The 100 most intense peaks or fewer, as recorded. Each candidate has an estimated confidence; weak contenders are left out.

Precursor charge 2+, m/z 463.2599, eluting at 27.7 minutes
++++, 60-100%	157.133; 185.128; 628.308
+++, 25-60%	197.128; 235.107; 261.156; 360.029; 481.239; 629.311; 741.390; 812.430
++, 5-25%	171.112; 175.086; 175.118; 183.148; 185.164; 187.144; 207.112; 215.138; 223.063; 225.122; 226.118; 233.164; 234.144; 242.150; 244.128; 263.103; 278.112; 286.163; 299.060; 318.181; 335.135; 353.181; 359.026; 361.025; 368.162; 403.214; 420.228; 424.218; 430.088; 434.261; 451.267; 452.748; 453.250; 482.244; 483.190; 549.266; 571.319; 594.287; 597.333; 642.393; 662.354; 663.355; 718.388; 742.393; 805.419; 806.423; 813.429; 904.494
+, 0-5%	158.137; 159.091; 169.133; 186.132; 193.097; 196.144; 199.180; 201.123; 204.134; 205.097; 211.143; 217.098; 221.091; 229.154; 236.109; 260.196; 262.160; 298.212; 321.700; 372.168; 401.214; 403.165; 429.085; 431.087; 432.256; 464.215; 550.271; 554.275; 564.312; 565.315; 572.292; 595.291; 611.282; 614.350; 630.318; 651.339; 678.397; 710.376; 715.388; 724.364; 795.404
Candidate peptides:
- LAIFGYNK (confident, 99%)
Molecular formula: C45H68N10O11
Intensity explained: 50%
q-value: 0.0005
Observed mass: 924.505 Da
Ions assigned: a2 157.133; a2 iso1 158.137; b2 185.128; b2 iso1 186.132; internal-GY-CO 193.097; internal-FG 205.097; internal-GY 221.091; y2-NH3 244.128; y2 261.156; y2 iso1 262.160; internal-YN 278.112; b3 298.212; internal-IFG 318.181; internal-GYN 335.135; internal-FGY 368.162; y3 424.218; y4 481.239; y4 iso1 482.244; y5-NH3 611.282; y5 628.308; y5 iso1 629.311; y5 iso2 630.318; y6-NH3 724.364; y6 741.390; y6 iso1 742.393; y7-NH3 795.404; y7 812.430; y7 iso1 813.429
Probable second peptide in the scan: ELQLVSFHTVSK (3+), giving y2 234.144; y4 434.261; y5 571.319; y6 718.388; y7 805.419

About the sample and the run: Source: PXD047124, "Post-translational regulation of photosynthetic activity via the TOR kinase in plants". The sample material stems from Nicotiana benthamiana. Sample conditions: material: leaf; treatment: biotin labelling; time: 30 min; extract: streptavidin enrichment of biotinylated proteins. For digestion, trypsin was used. Tandem mass spectra were obtained on Q Exactive by means of HCD fragmentation.